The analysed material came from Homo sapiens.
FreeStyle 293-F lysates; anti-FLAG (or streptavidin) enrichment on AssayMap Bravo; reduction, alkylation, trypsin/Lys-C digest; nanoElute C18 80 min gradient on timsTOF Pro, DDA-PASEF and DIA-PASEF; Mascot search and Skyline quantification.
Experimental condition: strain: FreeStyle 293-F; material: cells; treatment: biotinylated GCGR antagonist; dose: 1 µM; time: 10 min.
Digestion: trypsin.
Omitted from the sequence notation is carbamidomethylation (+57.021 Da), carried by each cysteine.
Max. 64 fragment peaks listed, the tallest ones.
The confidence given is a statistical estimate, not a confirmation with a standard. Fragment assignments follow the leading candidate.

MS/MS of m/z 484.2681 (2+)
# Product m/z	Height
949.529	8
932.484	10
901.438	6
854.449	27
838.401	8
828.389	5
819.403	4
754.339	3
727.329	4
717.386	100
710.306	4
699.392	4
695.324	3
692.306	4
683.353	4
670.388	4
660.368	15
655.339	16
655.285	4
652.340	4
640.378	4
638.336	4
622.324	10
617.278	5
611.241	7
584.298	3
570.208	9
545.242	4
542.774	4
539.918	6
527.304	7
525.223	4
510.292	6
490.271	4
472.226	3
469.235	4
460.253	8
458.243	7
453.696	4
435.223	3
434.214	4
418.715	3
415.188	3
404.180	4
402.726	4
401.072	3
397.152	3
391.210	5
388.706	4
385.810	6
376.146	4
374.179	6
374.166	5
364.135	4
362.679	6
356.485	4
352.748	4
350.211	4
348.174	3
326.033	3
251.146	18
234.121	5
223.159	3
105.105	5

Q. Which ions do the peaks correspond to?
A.
y4: 460.253
y6: 660.368
y7: 717.386
y8: 854.449
b4-H2O: 391.210
b5-H2O: 490.271
a2: 223.159

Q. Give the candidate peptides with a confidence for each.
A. LHGTVVEGR
Probability correct: 0.99
Competing matches: none in contention

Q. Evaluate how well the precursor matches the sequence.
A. The calculated m/z is 484.2696, so the error is -3.1 ppm.

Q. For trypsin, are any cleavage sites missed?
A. None.

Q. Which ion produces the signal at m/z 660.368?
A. What appears at m/z 660.368 is y6, namely the last 6 residues (TVVEGR), charge 1+.

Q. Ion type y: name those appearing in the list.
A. y4, y6, y7 and y8.